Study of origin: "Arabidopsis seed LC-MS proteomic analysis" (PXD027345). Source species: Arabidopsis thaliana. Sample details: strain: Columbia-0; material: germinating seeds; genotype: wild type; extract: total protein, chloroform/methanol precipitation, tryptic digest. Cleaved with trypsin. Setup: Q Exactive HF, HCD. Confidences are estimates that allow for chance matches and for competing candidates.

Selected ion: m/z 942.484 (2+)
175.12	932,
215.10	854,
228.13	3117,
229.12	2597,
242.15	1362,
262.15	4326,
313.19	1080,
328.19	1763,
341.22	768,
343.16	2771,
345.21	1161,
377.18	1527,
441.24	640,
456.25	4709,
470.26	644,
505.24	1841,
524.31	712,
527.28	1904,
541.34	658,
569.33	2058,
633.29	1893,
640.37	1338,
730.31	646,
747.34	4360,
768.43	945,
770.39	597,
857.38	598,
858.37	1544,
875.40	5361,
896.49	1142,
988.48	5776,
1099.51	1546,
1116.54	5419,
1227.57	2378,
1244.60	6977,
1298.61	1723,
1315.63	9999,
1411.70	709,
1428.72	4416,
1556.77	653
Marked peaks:
175.12 → y1
262.15 → y2
377.18 → y3
505.24 → y4
633.29 → y5
747.34 → y6
875.40 → y7
988.48 → y8
1116.54 → y9
1244.60 → y10
1315.63 → y11
1428.72 → y12
1556.77 → y13
229.12 → b2
328.19 → b3
456.25 → b4
569.33 → b5
640.37 → b6
768.43 → b7
896.49 → b8
730.31 → y6-NH3
857.38 → y7-H2O
858.37 → y7-NH3
1099.51 → y9-NH3
1227.57 → y10-NH3
1298.61 → y11-NH3
1411.70 → y12-NH3
541.34 → a5
215.10 → internal DV
228.13 → internal VQ
242.15 → internal QL
313.19 → internal QLA
341.22 → internal VQL
343.16 → internal DVQ
First choice: IDVQLAQQLQNQQDSR [99%]
Modifications: none; Formula: C77H130N26O29; Calculated monoisotopic mass: 1882.9497 Da; Share of listed intensity explained: 94%; Backbone bonds with an ion: 14 of 15; Observed mass: 1882.953 Da; Residues the ladder does not order: I1-D2